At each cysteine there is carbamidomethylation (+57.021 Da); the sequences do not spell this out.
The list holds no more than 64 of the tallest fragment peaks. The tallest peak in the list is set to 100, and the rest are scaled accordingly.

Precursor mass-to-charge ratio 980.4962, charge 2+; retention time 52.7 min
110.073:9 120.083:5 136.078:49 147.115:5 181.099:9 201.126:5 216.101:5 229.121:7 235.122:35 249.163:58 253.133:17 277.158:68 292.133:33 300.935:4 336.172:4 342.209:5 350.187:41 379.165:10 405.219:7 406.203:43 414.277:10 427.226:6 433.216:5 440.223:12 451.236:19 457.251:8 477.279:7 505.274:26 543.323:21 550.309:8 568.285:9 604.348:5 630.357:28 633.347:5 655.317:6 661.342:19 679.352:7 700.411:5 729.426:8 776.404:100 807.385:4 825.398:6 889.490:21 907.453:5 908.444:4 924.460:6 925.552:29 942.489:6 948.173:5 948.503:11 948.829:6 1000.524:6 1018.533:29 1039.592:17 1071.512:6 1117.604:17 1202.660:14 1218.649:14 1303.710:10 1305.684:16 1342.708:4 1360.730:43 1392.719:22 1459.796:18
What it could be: {"YLYQSSTVEIPEVTPHP": "90%"}
Monoisotopic mass: 1958.9626 Da
Error: +7.8 ppm
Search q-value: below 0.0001
From protein: Uncharacterized protein (CKN69_07780, A0A7Z8CYB9)
Position in protein: 79-95
Taxon: Carnobacterium divergens
Fragment assignments: 110.073 (imm(H)) | 136.078 (imm(Y)) | 201.126 (internal-TV) | 216.101 (internal-QS) | 229.121 (internal-VE) | 235.122 (y2-H2O) | 249.163 (a2) | 253.133 (y2) | 277.158 (b2) | 292.133 (internal-YQ) | 336.172 (internal-TPH) | 342.209 (internal-VEI) | 350.187 (y3) | 379.165 (internal-YQS) | 405.219 (internal-LYQ) | 427.226 (internal-PEVT) | 440.223 (b3) | 451.236 (y4) | 550.309 (y5) | 568.285 (b4) | 655.317 (b5) | 661.342 (y6-H2O) | 679.352 (y6) | 776.404 (y7) | 889.490 (y8) | 924.460 (b8-H2O) | 1000.524 (y9-H2O) | 1018.533 (y9) | 1071.512 (b9) | 1117.604 (y10) | 1218.649 (y11) | 1305.684 (y12) | 1392.719 (y13)

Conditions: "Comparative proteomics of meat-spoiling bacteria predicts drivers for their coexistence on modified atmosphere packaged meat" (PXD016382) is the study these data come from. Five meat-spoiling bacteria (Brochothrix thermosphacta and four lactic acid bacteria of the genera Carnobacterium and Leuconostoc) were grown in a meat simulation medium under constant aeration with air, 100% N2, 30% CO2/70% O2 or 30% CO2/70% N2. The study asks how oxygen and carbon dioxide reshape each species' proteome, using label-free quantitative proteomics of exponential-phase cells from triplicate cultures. Sample details: material: bacterial cells; medium: meat simulation medium; time: exponential growth phase. Protease: trypsin. Precursors were fragmented using HCD; instrument: Q Exactive HF-X.